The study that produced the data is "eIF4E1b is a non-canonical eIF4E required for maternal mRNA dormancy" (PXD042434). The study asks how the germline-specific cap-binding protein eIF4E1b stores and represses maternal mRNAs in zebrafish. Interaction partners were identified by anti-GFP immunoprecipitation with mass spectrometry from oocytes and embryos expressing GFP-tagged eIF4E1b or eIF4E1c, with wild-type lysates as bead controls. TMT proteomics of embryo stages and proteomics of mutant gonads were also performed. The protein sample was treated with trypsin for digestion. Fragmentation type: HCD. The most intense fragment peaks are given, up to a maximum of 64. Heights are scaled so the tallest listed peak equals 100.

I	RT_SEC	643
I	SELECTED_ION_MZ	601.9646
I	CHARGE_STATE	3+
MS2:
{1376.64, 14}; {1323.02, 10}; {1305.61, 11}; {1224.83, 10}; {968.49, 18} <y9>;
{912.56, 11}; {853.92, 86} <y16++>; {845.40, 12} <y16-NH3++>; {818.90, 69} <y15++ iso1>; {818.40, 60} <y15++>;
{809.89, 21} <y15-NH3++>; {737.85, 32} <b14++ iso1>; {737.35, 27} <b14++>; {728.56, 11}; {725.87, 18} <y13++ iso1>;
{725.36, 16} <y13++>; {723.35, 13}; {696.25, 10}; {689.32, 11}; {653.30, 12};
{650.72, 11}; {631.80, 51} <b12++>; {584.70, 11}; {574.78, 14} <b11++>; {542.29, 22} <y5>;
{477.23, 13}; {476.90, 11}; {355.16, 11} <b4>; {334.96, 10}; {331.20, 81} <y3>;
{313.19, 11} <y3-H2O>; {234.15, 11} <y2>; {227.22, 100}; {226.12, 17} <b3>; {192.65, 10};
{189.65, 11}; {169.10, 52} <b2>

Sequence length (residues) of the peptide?
Number of residues: 17.

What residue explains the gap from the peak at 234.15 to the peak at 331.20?
Delta = 97.05; match: proline (P) (residue mass 97.05).

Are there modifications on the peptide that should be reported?
None.

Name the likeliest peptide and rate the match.
1) PAGETSHRPTNNPNPSK (prob. 0.99)

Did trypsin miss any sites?
No missed cleavages.

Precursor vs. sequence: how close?
The error is +3.3 ppm, given a calculated m/z of 601.9626.

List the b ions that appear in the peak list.
b2, b3, b4, b11, b12 and b14.

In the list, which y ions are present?
y2, y3, y5, y9, y13, y15 and y16.